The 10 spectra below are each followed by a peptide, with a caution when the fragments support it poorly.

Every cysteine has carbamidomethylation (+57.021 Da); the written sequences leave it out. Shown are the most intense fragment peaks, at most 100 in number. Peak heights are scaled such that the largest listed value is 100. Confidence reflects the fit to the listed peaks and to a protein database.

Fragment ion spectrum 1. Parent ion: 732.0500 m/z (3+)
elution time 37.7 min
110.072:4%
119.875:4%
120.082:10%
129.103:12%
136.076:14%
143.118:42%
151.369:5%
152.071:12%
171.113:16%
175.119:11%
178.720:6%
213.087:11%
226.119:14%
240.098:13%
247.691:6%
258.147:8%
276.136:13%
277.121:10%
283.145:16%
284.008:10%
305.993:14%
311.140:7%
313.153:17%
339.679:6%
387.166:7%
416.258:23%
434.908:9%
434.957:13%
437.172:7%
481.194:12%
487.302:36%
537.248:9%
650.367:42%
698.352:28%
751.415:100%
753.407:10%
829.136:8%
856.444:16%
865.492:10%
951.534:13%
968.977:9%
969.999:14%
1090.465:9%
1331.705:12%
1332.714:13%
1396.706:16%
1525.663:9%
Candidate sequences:
#1 AVSPQSTKPM(ox)AESITYAAVAR	very high, 99%
Marked peaks: 136.076 -> immonium Y, 143.118 -> a2+, 171.113 -> b2+, 175.119 -> y1+, 226.119 -> internal PQ, 258.147 -> b3+, 313.153 -> internal SPQ, 416.258 -> y4+, 487.302 -> y5+, 650.367 -> y6+, 698.352 -> y13++, 751.415 -> y7+, 753.407 -> y14-H2O++, 856.444 -> y16++, 951.534 -> y9+, 1331.705 -> y13-CH4SO+, 1332.714 -> y13-CH4SO+ M+1

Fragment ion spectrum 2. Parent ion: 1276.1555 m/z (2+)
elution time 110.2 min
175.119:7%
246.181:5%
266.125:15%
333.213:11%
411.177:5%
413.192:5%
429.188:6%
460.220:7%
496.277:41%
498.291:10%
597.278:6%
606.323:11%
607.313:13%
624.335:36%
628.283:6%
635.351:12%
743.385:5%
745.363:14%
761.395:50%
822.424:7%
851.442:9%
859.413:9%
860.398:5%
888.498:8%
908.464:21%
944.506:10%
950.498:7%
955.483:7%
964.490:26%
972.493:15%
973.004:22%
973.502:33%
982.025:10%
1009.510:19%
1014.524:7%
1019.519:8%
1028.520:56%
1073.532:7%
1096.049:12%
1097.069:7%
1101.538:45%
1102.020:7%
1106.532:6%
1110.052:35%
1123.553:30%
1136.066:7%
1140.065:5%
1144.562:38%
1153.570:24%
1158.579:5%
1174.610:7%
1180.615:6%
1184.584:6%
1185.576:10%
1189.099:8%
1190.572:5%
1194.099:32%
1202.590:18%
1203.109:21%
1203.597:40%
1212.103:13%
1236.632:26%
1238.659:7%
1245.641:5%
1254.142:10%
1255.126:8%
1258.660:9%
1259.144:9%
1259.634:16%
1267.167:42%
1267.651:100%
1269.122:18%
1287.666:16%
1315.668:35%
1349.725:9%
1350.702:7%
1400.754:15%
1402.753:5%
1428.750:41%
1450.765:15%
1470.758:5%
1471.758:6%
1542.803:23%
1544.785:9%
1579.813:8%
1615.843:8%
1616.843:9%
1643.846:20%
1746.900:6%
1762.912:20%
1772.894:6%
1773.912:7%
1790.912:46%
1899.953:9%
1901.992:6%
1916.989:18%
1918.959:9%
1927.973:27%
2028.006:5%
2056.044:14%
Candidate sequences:
#1 MSQLERNIETIINTFHQYSVK	very high, 99%
Marked peaks: 246.181 -> y2+, 266.125 -> internal HQ, 333.213 -> y3+, 413.192 -> internal FHQ, 429.188 -> internal HQY, 460.220 -> b4+, 496.277 -> y4+, 606.323 -> y5-H2O+, 607.313 -> y5-NH3+, 624.335 -> y5+, 743.385 -> y6-H2O+, 745.363 -> b6+, 761.395 -> y6+, 822.424 -> b14++, 859.413 -> b7+, 908.464 -> y7+, 944.506 -> a8+, 964.490 -> b16++, 972.493 -> b8+, 973.502 -> y16-NH3++, 982.025 -> y16++, 1009.510 -> y8+, 1019.519 -> b17-H2O++, 1028.520 -> b17++, 1101.538 -> b9+, 1106.532 -> y9-NH3+, 1110.052 -> b18++, 1123.553 -> y9+, 1144.562 -> b19-H2O++, 1153.570 -> b19++, 1184.584 -> b10-H2O+, 1194.099 -> b20-H2O++, 1202.590 -> b10+, 1203.109 -> b20++, 1236.632 -> y10+, 1267.651 -> precursor-NH3++, 1287.666 -> a11+, 1315.668 -> b11+, 1349.725 -> y11+, 1400.754 -> a12+, 1428.750 -> b12+, 1450.765 -> y12+, 1542.803 -> b13+, 1579.813 -> y13+, 1615.843 -> a14+, 1616.843 -> a14+ M+1, 1643.846 -> b14+, 1762.912 -> a15+, 1772.894 -> b15-H2O+, 1773.912 -> b15-H2O+ M+1, 1790.912 -> b15+, 1927.973 -> b16+, 2056.044 -> b17+

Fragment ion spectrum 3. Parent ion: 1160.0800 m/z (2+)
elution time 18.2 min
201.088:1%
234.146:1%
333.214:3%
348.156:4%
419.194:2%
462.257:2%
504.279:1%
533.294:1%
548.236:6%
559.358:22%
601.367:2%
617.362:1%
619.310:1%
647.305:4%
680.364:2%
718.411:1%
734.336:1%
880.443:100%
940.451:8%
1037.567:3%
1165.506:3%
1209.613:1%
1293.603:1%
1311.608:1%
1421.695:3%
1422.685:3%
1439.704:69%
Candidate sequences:
#1 (ac)-NYYKLRTEGDGVYTLNDKK	high, 90%
Marked peaks: 504.279 -> y4+, 617.362 -> y5+, 718.411 -> y6+, 1037.567 -> y9+, 1209.613 -> y11+, 1422.685 -> y13-NH3+, 1439.704 -> y13+

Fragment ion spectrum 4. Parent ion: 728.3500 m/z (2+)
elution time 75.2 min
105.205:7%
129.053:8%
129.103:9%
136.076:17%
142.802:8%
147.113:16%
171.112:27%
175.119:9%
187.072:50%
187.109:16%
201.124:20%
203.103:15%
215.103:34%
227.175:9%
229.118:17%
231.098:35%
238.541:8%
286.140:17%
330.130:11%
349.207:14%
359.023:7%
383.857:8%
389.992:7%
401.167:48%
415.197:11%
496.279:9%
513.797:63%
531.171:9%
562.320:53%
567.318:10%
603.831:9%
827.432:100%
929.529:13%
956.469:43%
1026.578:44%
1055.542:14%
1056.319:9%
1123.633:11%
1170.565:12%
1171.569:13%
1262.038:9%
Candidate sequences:
#1 ADVDVQ(deam)PYAFTTK	very high, 99%
Marked peaks: 129.103 -> y1-H2O+, 136.076 -> immonium Y, 147.113 -> y1+, 187.072 -> b2+, 187.109 -> internal DV-CO, 201.124 -> internal VQ(deam)-CO, 203.103 -> internal TT, 215.103 -> internal DV, 229.118 -> internal VQ(deam), 286.140 -> b3+, 330.130 -> internal DVD, 349.207 -> y3+, 401.167 -> b4+, 496.279 -> y4+, 567.318 -> y5+, 827.432 -> y7+, 956.469 -> y8+, 1055.542 -> y9+, 1170.565 -> y10+, 1171.569 -> y10+ M+1

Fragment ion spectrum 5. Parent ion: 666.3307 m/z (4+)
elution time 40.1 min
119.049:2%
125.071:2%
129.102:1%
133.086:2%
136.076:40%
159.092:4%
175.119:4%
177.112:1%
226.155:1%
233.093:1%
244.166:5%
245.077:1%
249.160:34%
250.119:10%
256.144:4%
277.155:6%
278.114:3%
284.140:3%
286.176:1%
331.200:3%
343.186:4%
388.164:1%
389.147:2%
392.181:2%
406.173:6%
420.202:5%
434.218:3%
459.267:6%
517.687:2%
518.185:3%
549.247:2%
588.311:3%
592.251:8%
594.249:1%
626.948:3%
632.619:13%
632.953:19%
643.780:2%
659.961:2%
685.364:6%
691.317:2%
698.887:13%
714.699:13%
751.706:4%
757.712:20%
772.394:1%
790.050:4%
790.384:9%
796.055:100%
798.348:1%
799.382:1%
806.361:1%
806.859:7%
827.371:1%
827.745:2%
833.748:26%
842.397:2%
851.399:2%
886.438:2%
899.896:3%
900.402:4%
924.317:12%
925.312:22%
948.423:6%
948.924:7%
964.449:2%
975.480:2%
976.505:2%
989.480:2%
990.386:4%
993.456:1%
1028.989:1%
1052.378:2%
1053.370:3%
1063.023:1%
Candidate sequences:
#1 YLDESSGGWRDGRALINSPEGAVGR	high, 90%
Marked peaks: 136.076 -> immonium Y, 159.092 -> immonium W, 175.119 -> y1+, 245.077 -> internal DE, 249.160 -> a2+, 277.155 -> b2+, 343.186 -> y7++, 388.164 -> internal SGGW, 392.181 -> b3+, 459.267 -> y5+, 588.311 -> y6+, 685.364 -> y7+, 698.887 -> y14++, 714.699 -> y21+++, 757.712 -> y22+++, 772.394 -> y8+, 796.055 -> y23+++, 833.748 -> y24+++, 886.438 -> y9+, 989.480 -> b18++, 1028.989 -> b19-H2O++, 1063.023 -> y21-NH3++

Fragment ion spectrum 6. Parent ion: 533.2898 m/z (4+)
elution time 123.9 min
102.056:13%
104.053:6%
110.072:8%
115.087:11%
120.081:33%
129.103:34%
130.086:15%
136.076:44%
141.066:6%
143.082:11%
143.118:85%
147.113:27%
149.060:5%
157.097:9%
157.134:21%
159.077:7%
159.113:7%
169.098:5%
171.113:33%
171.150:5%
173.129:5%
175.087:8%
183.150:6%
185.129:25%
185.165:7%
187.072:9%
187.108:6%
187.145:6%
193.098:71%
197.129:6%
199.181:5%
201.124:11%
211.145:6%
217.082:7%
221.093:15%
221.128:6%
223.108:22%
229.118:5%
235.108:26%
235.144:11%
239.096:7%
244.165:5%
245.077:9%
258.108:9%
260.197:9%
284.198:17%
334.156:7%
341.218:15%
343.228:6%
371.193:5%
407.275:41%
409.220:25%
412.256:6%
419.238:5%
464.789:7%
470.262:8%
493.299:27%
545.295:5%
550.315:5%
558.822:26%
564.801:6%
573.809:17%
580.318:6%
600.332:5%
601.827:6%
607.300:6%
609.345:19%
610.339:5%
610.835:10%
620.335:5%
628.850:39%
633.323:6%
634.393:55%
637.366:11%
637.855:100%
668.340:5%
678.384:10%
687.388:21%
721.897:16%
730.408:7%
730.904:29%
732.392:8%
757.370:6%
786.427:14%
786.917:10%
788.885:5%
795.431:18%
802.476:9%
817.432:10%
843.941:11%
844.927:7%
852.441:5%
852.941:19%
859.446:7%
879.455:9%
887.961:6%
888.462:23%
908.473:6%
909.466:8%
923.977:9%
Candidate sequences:
#1 GILAADESVGTMGN(deam)RLQRIK	high, 90%
#2 GILAADESVGTMGNRLQ(deam)RIK	very low, 5%
These differ only in where the modification sits.
Marked peaks for the leading candidate: 102.056 -> immonium E, 104.053 -> immonium M, 115.087 -> internal AA-CO, 129.103 -> y1-H2O+, 130.086 -> y1-NH3+, 141.066 -> internal GT-H2O, 143.082 -> internal AA, 143.118 -> a2+, 147.113 -> y1+, 157.097 -> internal VG, 157.134 -> internal LA-CO, 159.077 -> internal GT, 159.113 -> internal SV-CO, 169.098 -> internal SV-H2O, 171.113 -> b2+, 185.129 -> internal LA, 187.072 -> internal AD, 187.108 -> internal SV, 217.082 -> internal ES, 245.077 -> internal DE, 258.108 -> internal AAD, 260.197 -> y2+, 284.198 -> b3+, 371.193 -> internal LAAD, 407.275 -> y6++, 464.789 -> y7++, 493.299 -> y8++, 558.822 -> y9++, 609.345 -> y10++, 628.850 -> y11-H2O++, 637.855 -> y11++, 678.384 -> y12-H2O++, 687.388 -> y12++, 721.897 -> y13-H2O++, 730.904 -> y13++, 757.370 -> b8+, 786.427 -> y14-H2O++, 786.917 -> y14-NH3++, 795.431 -> y14++, 843.941 -> y15-H2O++, 852.941 -> y15++, 879.455 -> y16-H2O++, 888.462 -> y16++, 923.977 -> y17++

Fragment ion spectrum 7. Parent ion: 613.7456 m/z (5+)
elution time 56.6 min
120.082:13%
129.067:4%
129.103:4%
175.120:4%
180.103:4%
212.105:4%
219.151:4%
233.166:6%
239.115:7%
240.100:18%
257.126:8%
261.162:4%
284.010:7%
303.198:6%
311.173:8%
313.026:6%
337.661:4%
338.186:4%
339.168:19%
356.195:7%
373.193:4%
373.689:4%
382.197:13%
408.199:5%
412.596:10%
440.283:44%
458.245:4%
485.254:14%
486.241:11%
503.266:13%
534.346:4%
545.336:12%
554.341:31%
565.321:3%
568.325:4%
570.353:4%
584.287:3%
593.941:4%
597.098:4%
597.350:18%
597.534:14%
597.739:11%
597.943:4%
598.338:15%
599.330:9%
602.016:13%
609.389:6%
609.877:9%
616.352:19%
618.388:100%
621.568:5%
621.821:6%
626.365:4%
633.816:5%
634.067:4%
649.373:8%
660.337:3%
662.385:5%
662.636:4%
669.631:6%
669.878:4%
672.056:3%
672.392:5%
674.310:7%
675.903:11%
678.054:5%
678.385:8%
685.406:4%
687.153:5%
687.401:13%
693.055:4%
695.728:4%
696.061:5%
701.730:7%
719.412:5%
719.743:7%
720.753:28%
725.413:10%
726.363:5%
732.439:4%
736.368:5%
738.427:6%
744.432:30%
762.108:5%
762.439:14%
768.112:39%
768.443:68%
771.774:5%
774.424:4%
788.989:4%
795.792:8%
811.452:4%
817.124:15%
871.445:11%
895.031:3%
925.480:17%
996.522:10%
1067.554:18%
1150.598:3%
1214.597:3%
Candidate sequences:
#1 QQVFIM(ox)AATNRPDIIDPAILRPGRLDK	very high, 99%
Marked peaks: 120.082 -> immonium F, 129.103 -> y1-H2O+, 233.166 -> internal FI-CO, 239.115 -> b2-H2O+, 240.100 -> b2-NH3+, 257.126 -> b2+, 261.162 -> internal FI, 338.186 -> b3-H2O+, 339.168 -> b3-NH3+, 356.195 -> b3+, 408.199 -> internal FIM(ox), 412.596 -> y11+++, 485.254 -> b4-H2O+, 486.241 -> b4-NH3+, 503.266 -> b4+, 534.346 -> y9++, 598.338 -> b5-H2O+, 599.330 -> b5-NH3+, 609.389 -> y11-H2O++, 609.877 -> y11-NH3++, 616.352 -> b5+, 618.388 -> y11++, 675.903 -> y12++, 685.406 -> y6+, 720.753 -> y19+++, 732.439 -> y13++, 736.368 -> b13-NH3++, 744.432 -> y20+++, 768.112 -> y21+++, 768.443 -> y21+++ M+1, 788.989 -> y14++, 817.124 -> y22+++, 895.031 -> y16++

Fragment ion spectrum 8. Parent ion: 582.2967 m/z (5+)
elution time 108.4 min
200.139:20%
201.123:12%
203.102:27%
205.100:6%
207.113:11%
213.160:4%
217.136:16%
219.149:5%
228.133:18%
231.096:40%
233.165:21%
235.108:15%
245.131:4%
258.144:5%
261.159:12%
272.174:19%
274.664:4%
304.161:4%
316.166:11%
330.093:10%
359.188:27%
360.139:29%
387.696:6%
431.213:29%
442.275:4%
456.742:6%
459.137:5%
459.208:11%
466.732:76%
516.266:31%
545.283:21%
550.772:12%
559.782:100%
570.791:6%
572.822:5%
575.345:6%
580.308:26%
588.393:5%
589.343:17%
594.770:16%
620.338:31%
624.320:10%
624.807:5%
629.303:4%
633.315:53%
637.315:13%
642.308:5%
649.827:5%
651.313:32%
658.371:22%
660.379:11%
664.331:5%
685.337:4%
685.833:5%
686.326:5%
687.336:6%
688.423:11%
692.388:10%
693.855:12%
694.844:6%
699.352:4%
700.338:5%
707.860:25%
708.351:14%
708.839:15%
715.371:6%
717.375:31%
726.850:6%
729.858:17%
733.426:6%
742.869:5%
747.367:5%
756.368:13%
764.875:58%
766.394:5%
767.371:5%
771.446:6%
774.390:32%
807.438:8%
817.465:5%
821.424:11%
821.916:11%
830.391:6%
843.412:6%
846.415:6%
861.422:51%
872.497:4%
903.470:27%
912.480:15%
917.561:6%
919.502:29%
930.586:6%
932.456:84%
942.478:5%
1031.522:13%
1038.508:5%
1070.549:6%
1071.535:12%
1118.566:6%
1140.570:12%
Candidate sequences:
#1 TEEVKQDKDDIINIFSVASGHLYER as its M+1 isotope	high, 90%
Marked peaks: 200.139 -> internal IN-CO, 203.102 -> a2+, 207.113 -> internal FS-CO, 228.133 -> internal IN, 231.096 -> b2+, 233.165 -> internal IF-CO, 235.108 -> internal FS, 258.144 -> internal SVA, 261.159 -> internal IF, 304.161 -> y2+, 359.188 -> y5++, 360.139 -> b3+, 387.696 -> y6++, 431.213 -> y7++, 459.208 -> b4+, 466.732 -> y8++, 516.266 -> y9++, 550.772 -> y10-H2O++, 559.782 -> y10++, 580.308 -> y4+, 594.770 -> b10++, 624.320 -> y11-H2O++, 624.807 -> y11-NH3++, 633.315 -> y11++, 642.308 -> b11-H2O++, 651.313 -> b11++, 699.352 -> y5-H2O+, 700.338 -> y5-NH3+, 707.860 -> b12++, 715.371 -> b6+, 717.375 -> y5+, 756.368 -> y6-H2O+, 764.875 -> b13++, 774.390 -> y6+, 821.424 -> b14++, 830.391 -> b7+, 843.412 -> y7-H2O+, 861.422 -> y7+, 932.456 -> y8+, 1031.522 -> y9+, 1118.566 -> y10+

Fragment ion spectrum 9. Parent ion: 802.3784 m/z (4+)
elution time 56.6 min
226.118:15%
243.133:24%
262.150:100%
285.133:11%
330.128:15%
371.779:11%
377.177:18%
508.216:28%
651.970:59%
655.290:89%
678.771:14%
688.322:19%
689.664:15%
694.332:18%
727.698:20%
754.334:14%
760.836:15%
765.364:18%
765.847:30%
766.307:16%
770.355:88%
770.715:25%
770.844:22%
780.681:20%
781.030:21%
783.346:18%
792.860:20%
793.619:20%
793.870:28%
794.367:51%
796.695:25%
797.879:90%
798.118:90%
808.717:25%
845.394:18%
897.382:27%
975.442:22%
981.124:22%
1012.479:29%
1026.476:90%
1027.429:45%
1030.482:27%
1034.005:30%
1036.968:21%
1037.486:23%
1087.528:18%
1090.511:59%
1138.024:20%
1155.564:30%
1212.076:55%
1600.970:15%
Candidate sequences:
#1 KHNLCGESEKEQIREDILEN(deam)QFMDSR	moderate, 75%
#2 KHNLCGESEKEQ(deam)IREDILENQFMDSR	very low, 5%
These differ only in where the modification sits.
Marked peaks for the leading candidate: 243.133 -> internal LE, 262.150 -> y2+, 377.177 -> y3+, 508.216 -> y4+, 651.970 -> b16+++, 655.290 -> y5+, 689.664 -> b17+++, 766.307 -> y6-NH3+, 770.355 -> y25++++, 783.346 -> y6+, 797.879 -> precursor-H2O++++, 798.118 -> precursor-NH3++++, 808.717 -> b20+++, 981.124 -> y24+++, 1012.479 -> y16++, 1027.429 -> y8+, 1034.005 -> b17++

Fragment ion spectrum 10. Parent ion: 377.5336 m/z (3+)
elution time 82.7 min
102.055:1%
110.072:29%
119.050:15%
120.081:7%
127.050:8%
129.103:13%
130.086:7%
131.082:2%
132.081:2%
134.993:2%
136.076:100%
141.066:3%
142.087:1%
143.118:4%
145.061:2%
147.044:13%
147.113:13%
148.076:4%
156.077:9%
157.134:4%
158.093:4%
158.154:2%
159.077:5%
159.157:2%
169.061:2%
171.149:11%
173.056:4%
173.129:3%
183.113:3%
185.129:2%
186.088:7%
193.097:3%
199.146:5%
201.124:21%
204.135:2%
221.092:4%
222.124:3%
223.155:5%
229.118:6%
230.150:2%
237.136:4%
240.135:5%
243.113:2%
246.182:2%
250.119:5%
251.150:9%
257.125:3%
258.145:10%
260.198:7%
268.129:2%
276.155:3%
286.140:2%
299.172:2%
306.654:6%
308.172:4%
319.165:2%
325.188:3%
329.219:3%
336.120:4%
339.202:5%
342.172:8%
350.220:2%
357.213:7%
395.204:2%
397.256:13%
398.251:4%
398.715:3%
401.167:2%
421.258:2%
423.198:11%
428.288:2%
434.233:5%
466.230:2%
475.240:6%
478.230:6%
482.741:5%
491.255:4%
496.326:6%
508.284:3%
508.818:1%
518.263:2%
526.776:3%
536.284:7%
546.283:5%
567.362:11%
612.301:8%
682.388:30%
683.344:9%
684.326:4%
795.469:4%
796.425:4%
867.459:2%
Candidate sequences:
#1 YGN(deam)IDAVHLK	very high, 99%
Marked peaks: 110.072 -> immonium H, 129.103 -> y1-H2O+, 130.086 -> y1-NH3+, 136.076 -> immonium Y, 147.113 -> y1+, 193.097 -> a2+, 221.092 -> b2+, 260.198 -> y2+, 286.140 -> internal GN(deam)I, 308.172 -> internal AVH, 336.120 -> b3+, 350.220 -> internal VHL, 397.256 -> y3+, 401.167 -> internal GN(deam)ID, 421.258 -> internal AVHL, 423.198 -> internal DAVH, 496.326 -> y4+, 567.362 -> y5+, 682.388 -> y6+, 795.469 -> y7+

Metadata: Sample: Homo sapiens. The protease here was trypsin. For these spectra the fragmentation method was HCD.